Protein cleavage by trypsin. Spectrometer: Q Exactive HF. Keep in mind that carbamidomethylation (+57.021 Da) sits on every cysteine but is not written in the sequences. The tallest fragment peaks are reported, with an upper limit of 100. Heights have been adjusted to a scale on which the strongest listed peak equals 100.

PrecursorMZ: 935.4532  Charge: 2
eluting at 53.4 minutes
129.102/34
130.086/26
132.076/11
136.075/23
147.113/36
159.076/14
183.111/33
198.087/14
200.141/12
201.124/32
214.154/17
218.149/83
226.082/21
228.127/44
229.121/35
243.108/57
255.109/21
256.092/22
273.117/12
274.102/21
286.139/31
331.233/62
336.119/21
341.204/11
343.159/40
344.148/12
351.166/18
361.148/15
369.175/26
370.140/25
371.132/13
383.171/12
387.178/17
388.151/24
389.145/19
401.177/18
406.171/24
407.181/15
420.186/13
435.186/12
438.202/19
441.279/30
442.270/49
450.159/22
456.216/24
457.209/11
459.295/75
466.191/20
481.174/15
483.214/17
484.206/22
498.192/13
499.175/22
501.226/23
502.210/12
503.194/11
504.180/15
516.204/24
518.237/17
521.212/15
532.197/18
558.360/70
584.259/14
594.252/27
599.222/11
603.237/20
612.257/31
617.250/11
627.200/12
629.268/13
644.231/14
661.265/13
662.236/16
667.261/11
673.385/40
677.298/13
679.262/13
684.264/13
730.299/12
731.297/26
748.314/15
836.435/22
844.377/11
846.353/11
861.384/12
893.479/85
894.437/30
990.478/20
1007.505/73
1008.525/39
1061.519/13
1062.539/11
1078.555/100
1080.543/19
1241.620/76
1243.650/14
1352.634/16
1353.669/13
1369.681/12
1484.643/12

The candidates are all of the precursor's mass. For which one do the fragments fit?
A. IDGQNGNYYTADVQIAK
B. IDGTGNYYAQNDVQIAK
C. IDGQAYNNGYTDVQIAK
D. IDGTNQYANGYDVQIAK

IDGTNQYANGYDVQIAK, option D. b and y ions that find a matching peak: 9 for A, 8 for B, 8 for C and 15 for D.

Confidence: 99%
Explained peaks: y1 = 147.113 | y2 = 218.149 | y3 = 331.233 | y4 = 459.295 | y5 = 558.360 | y6 = 673.385 | y7 = 836.435 | y8 = 893.479 | y9 = 1007.505 | y10 = 1078.555 | y11 = 1241.620 | y12 = 1369.681 | b2 = 229.121 | b3 = 286.139 | b5 = 501.226 | y1-H2O = 129.102 | y1-NH3 = 130.086 | y2-H2O = 200.141 | y4-H2O = 441.279 | y4-NH3 = 442.270 | y9-NH3 = 990.478 | y10-NH3 = 1061.519 | y12-NH3 = 1352.634 | b4-H2O = 369.175 | b5-H2O = 483.214 | b5-NH3 = 484.206 | b6-NH3 = 612.257 | b8-NH3 = 846.353 | a2 = 201.124 | int(GT) = 159.076 | int(NQ) = 243.108 | int(GTN-H2O) = 255.109 | int(DGT-H2O) = 256.092 | int(GTN) = 273.117 | int(DGT) = 274.102 | int(GYD) = 336.119 | int(DVQ) = 343.159 | int(GTNQ) = 401.177 | int(NQY) = 406.171 | int(GYDV) = 435.186 | int(NGYD) = 450.159 | imm. Y = 136.075